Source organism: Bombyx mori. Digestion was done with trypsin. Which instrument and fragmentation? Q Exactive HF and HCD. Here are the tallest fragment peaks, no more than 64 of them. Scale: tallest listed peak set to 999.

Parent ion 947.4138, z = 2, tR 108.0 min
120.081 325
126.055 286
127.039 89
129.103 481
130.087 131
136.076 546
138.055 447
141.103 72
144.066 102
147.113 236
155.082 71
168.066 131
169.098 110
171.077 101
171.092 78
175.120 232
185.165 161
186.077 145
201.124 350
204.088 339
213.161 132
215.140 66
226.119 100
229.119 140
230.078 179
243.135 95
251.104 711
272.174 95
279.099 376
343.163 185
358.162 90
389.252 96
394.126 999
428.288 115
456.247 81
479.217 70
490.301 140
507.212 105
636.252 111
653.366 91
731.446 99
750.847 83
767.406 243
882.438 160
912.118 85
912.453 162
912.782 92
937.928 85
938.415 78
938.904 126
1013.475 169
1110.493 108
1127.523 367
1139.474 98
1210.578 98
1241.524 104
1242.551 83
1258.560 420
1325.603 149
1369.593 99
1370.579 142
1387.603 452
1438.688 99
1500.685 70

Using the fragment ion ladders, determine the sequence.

Precursor neutral mass is 1892.813 Da (m/z 947.4138, charge state 2+).

y ladder, starting at 19.018 for water plus a proton, read from the C-terminus:
y1 147.113: +128.095 = K
y3 389.252: +242.139 = a mass that would fit E + L/I, or K + N
y4 490.301: +101.049 = T
y5 653.366: +163.065 = Y
y6 767.406: +114.040 = N
y7 882.438: +115.032 = D
y8 1013.475: +131.037 = M
y9 1127.523: +114.048 = N
y10 1258.560: +131.037 = M
y11 1387.603: +129.043 = E
y12 1500.685: +113.082 = L/I
The gap from the last y ion to the whole peptide (MH+) is 393.14, which corresponds to an unassigned stretch

We read the b series from the N-terminus, starting from a proton (1.007):
b2 279.099: +278.092 = a mass that would fit D + Y, or F + M, or M + M(+15.99)
b3 394.126: +115.027 = D
b4 507.212: +113.086 = L/I
b5 636.252: +129.040 = E

Result: [278.092 Da]DLEMNMDNYT[242.139 Da]K, incomplete where a mass is shown. Read L as L or I.

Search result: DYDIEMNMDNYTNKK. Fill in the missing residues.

DY weighs 278.090, for the gap of 278.092.
NK weighs 242.138, for the gap of 242.139.
Its calculated mass is 1892.792 Da, and the precursor gives 1892.813.

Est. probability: 0.99
Annotation: b3+ at 394.13; a2+ at 251.10; immonium Y at 136.08; y1-H2O+ at 129.10; y11+ at 1387.60; y10+ at 1258.56; b2+ at 279.10; y9+ at 1127.52; int DI-CO at 201.12; y6+ at 767.41; y1+ at 147.11; int DN at 230.08; y8+ at 1013.48; y7+ at 882.44; y11-NH3+ at 1370.58; y4+ at 490.30; int DI at 229.12; y1-NH3+ at 130.09; b5+ at 636.25; y9-NH3+ at 1110.49; b4+ at 507.21; y10-NH3+ at 1241.52; y11-H2O+ at 1369.59; y3+ at 389.25; int IE at 243.14; y5+ at 653.37; int DIE at 358.16; y12++ at 750.85; y12+ at 1500.69; a4+ at 479.22; int IE-CO at 215.14